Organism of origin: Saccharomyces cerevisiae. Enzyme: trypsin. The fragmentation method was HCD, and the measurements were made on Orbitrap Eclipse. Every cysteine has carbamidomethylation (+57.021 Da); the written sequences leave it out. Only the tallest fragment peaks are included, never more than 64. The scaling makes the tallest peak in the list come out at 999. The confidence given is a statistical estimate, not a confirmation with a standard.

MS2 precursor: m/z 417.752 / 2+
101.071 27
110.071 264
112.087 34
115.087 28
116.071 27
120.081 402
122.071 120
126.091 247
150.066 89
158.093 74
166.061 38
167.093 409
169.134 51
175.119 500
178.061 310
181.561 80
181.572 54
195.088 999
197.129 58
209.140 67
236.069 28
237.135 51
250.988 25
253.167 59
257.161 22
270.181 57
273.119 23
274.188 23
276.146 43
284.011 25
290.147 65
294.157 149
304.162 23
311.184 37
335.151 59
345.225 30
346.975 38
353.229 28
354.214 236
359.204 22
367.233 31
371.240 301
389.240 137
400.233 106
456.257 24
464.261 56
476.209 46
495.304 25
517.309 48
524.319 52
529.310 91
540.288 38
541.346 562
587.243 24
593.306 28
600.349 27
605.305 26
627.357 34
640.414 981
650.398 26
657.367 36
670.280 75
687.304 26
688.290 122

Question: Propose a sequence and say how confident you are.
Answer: GHVK[+42.0106]PVR, 99%

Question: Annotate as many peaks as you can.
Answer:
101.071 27 none
110.071 264 Imm-H
112.087 34 Imm-R-NH3
115.087 28 none
116.071 27 none
120.081 402 none
122.071 120 none
126.091 247 Imm-K(ac)-NH3
150.066 89 none
158.093 74 y1-NH3+
166.061 38 none
167.093 409 a2+
169.134 51 int(PV-CO)
175.119 500 y1+
178.061 310 none
181.561 80 none
181.572 54 none
195.088 999 b2+
197.129 58 int(PV)
209.140 67 int(HV-CO)
236.069 28 none
237.135 51 int(HV)
250.988 25 none
253.167 59 none
257.161 22 y2-NH3+
270.181 57 int(VK[+42.0106])
273.119 23 none
274.188 23 y2+
276.146 43 b3-H2O+
284.011 25 none
290.147 65 none
294.157 149 b3+
304.162 23 none
311.184 37 none
335.151 59 none
345.225 30 none
346.975 38 none
353.229 28 y3-H2O+
354.214 236 y3-NH3+
359.204 22 none
367.233 31 int(VK[+42.0106]P)
371.240 301 y3+
389.240 137 y6++
400.233 106 none
456.257 24 none
464.261 56 b4+
476.209 46 none
495.304 25 none
517.309 48 none
524.319 52 y4-NH3+
529.310 91 none
540.288 38 none
541.346 562 y4+
587.243 24 none
593.306 28 none
600.349 27 none
605.305 26 none
627.357 34 none
640.414 981 y5+
650.398 26 none
657.367 36 none
670.280 75 none
687.304 26 none
688.290 122 none

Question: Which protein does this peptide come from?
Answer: Small ribosomal subunit protein eS26A (RPS26A, P39938), residues 16 to 22 (not unique: other genes encoding it, 1).

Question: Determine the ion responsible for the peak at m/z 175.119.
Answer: m/z 175.119 = y1+; the last residue (R), charge 1+.

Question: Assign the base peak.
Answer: m/z 195.088 = b2+; the first 2 residues (GH), charge 1+.